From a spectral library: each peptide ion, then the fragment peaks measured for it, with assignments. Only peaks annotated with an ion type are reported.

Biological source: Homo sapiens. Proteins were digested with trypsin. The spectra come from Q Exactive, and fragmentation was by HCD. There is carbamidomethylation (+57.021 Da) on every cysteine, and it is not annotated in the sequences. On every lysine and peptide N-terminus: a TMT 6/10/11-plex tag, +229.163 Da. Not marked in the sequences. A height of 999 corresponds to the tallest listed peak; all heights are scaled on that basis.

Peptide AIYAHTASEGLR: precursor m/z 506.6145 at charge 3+
[110.071,999] imm H
[112.087,21] imm R-NH3
[136.076,162] imm Y
[143.118,27] internal-GL-CO
[158.092,99] y1-NH3
[171.113,24] internal-GL
[175.119,238] y1
[209.103,37] internal-AH
[221.103,25] internal-HT-H2O
[230.170,70] intact tag
[239.114,46] internal-HT
[271.177,36] y2-NH3
[273.213,44] a1
[274.104,70] internal-SEG
[288.203,24] y2
[301.208,211] b1
[328.198,81] y3-NH3
[345.225,223] y3
[386.297,89] a2
[393.230,109] b5++
[414.293,524] b2
[426.720,150] y8-H2O++
[434.749,117] b6-H2O++
[435.725,30] y8++
[443.754,85] b6++
[457.241,21] y4-NH3
[462.239,25] y9-H2O++
[470.267,45] b7-H2O++
[474.268,56] y4
[479.272,26] b7++
[500.611,218] precursor-H2O+++
[513.783,48] b8-H2O++
[543.770,22] y10-H2O++
[544.273,28] y5-NH3
[549.362,124] a3
[561.300,241] y5
[577.357,880] b3
[578.304,27] b9-H2O++
[606.815,57] b10-H2O++
[614.327,24] y6-H2O
[620.399,129] a4
[632.337,417] y6
[648.394,896] b4
[715.375,75] y7-H2O
[733.385,535] y7
[852.434,69] y8-H2O
[870.444,58] y8
[923.471,29] y9-H2O
[941.482,33] y9
Confidence: 0.99